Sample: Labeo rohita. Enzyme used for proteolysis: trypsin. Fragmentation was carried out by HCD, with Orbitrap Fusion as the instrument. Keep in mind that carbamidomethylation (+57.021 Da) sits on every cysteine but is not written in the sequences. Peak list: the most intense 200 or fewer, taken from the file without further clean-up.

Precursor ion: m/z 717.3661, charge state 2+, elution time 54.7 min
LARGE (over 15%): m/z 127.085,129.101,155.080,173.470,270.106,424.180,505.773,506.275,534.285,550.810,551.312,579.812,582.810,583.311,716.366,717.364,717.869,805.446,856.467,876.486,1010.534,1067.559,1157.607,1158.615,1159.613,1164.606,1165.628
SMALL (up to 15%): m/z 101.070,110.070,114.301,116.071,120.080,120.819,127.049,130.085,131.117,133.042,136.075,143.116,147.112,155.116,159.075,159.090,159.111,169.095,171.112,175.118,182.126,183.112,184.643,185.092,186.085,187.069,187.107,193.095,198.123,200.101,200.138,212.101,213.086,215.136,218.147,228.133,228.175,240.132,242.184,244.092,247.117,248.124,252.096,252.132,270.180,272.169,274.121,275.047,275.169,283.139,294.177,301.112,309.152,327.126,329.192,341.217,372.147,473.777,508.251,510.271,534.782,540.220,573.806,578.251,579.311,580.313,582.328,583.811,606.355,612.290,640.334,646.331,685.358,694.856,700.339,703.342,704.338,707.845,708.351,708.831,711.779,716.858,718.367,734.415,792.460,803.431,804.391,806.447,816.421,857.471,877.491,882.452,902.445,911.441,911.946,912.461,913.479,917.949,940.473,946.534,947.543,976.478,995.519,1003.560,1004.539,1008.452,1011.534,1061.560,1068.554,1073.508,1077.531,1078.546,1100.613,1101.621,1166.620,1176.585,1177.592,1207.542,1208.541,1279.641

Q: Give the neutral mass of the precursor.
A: M = (m/z − 1.00728) × 2 = 1432.718 Da.

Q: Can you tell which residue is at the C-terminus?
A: R = arginine.

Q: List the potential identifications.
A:
1. GPDPGPGPIGLM(ox)GPR (firm, 99%)

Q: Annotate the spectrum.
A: a2 (127.085); b2 (155.080); y1 (175.118); int GPG (212.101); b3-H2O (252.096); int PGP (252.132); b3 (270.106); y2 (272.169); int PGPG (309.152); y3 (329.192); b5 (424.180); y10-CH4SO^2 (473.777); y10^2 (505.773); y10^2 13C (506.275); y11^2 (534.285); y11^2 13C (534.782); y12-CH4SO^2 (550.810); y12-CH4SO^2 13C (551.312); b7 (578.251); y6-CH4SO (582.328); y12^2 (582.810); y12^2 13C (583.311); y12^2 13C2 (583.811); y6 (646.331); precursor-CH4SO^2 (685.358); precursor-H2O^2 (708.351); precursor^2 (717.364); precursor^2 13C (717.869); precursor^2 13C2 (718.367); y8 (856.467); y8 13C (857.471); y9 (913.479); b11-H2O (940.473); y10-CH4SO (946.534); y10-CH4SO 13C (947.543); y11-CH4SO (1003.560); y10 (1010.534); y10 13C (1011.534); y11 (1067.559); y11 13C (1068.554); y12-CH4SO (1100.613); y12-CH4SO 13C (1101.621); y12 (1164.606); y13 (1279.641)

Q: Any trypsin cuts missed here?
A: No missed cleavages.

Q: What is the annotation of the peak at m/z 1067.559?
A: At m/z 1067.559: y11, corresponding to the last 11 residues (GPGPIGLMGPR), charge 1+.

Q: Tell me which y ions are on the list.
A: y1, y2, y3, y6, y8, y9, y10, y11, y12 and y13.

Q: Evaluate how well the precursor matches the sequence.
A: With a calculated m/z of 717.3639, the error comes to +3.0 ppm.